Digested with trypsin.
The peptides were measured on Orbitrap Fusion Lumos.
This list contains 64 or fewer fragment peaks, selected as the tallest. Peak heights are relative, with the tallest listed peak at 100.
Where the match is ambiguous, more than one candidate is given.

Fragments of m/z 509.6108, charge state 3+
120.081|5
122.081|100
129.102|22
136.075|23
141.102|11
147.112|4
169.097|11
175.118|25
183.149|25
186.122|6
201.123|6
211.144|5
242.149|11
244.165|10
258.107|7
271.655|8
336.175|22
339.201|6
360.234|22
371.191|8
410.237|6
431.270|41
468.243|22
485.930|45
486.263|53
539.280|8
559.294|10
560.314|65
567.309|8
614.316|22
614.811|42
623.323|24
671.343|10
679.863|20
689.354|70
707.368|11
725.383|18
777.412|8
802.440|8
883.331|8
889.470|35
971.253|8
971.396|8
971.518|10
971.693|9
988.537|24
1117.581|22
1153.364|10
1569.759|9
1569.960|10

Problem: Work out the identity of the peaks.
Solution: 175.118 = y1, 360.234 = y3, 431.270 = y4, 560.314 = y5, 689.354 = y6, 802.440 = y7, 889.470 = y8, 988.537 = y9, 1117.581 = y10, 559.294 = y10++, 623.323 = y11++, 679.863 = y12++, 485.930 = y13+++, 169.097 = b2, 410.237 = b4, 539.280 = b5, 725.383 = b7, 271.655 = y5-H2O++, 671.343 = y6-H2O, 336.175 = y6-H2O++, 971.518 = y9-NH3, 486.263 = y9-NH3++, 614.316 = y11-H2O++, 614.811 = y11-NH3++, 707.368 = b7-H2O, 141.102 = a2, 183.149 = internal PI-CO, 186.122 = internal GK, 201.123 = internal SI, 211.144 = internal PI, 242.149 = internal IQ, 258.107 = internal QE, 339.201 = internal PIQ, 371.191 = internal IQE, 468.243 = internal PIQE, 567.309 = internal PIQEV

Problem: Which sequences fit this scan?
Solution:
* APIQEVSIEEAGKR - 99%